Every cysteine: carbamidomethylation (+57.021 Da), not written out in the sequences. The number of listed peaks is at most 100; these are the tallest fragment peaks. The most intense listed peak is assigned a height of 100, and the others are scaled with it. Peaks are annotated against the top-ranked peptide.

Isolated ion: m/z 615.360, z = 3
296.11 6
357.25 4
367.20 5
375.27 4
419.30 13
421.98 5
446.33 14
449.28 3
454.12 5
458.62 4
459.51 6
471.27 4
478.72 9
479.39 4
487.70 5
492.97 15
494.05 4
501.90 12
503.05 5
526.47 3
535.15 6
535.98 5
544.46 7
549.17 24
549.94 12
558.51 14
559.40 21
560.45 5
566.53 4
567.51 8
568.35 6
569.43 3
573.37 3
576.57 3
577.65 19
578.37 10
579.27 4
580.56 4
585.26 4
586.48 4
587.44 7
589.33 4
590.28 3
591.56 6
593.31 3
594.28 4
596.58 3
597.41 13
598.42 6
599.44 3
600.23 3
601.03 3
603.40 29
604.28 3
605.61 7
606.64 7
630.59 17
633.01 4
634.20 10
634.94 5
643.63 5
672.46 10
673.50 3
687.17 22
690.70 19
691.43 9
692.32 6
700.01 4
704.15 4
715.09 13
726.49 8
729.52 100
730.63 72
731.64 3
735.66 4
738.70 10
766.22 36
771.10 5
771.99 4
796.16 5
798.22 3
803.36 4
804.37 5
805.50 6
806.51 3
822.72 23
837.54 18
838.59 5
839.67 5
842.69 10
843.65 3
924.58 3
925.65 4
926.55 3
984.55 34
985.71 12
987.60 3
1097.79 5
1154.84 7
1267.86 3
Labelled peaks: {"729.52": "y7", "766.22": "y14 2+", "984.55": "b9-H2O", "822.72": "y15 2+", "687.17": "y12 2+", "559.40": "y5", "837.54": "b8-H2O", "630.59": "y11 2+", "492.97": "b9-H2O 2+", "558.51": "b10 2+", "446.33": "y4", "419.30": "b8-H2O 2+", "985.71": "b9-H2O iso1", "501.90": "b9 2+", "842.69": "y8", "672.46": "y6", "838.59": "b8-H2O iso1", "560.45": "y5 iso1", "375.27": "y3", "700.01": "b13 2+", "573.37": "y10 2+", "843.65": "y8 iso1", "673.50": "y6 iso1"}
Candidate: EALASLNRFIGLIAEVK
Certainty: 0.99
PTMs: none
Calculated monoisotopic mass: 1843.0567 Da
Bond coverage: 11 of 16
From protein: Indole-3-glycerol phosphate synthase (trpC, A3F3G7)
Protein positions: 31-47
Taxon: Bacillus subtilis
Stretches of unproven order: E1-A2, A4-S5, R8-F9, E15-K17

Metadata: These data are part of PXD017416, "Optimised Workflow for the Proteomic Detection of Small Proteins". Taxon: Bacillus subtilis subsp. subtilis str. 168. Recorded for this sample: strain: 168 trp+; material: cells (intracellular proteins); extract: Lys-C digest; method: LTQ Orbitrap Elite, CID. Fragmentation mode: CID. Expect fragment mass errors of up to 0.5 m/z.